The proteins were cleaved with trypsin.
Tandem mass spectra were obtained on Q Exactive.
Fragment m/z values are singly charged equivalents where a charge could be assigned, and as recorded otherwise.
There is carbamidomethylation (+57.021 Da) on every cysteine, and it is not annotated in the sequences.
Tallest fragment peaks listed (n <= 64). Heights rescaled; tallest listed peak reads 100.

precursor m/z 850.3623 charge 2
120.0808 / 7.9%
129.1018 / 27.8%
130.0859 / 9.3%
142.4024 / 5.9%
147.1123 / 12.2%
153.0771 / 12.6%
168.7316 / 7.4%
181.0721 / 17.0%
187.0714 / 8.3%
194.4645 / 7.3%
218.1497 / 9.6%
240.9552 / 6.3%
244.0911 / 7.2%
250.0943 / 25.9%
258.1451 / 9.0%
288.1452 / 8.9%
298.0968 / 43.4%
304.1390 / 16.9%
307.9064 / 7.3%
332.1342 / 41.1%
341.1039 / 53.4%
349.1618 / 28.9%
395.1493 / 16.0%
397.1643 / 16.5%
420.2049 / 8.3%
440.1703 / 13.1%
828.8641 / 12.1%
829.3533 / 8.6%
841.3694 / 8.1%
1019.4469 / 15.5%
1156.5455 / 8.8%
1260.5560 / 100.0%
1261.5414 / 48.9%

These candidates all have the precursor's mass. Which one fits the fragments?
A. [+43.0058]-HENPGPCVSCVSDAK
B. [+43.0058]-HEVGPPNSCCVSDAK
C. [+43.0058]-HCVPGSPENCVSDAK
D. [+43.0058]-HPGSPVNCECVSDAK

C, [+43.0058]-HCVPGSPENCVSDAK.

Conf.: fairly confident
Peak assignments: y12 at 1260.5560, b2 at 341.1039, y1-H2O at 129.1018, b1 at 181.0721, y9 at 1019.4469, b3 at 440.1703, a1 at 153.0771, y1 at 147.1123, y2 at 218.1497, y1-NH3 at 130.0859, y4 at 420.2049, int(DA) at 187.0714, precursor-H2O^2 at 841.3694, int(EN) at 244.0911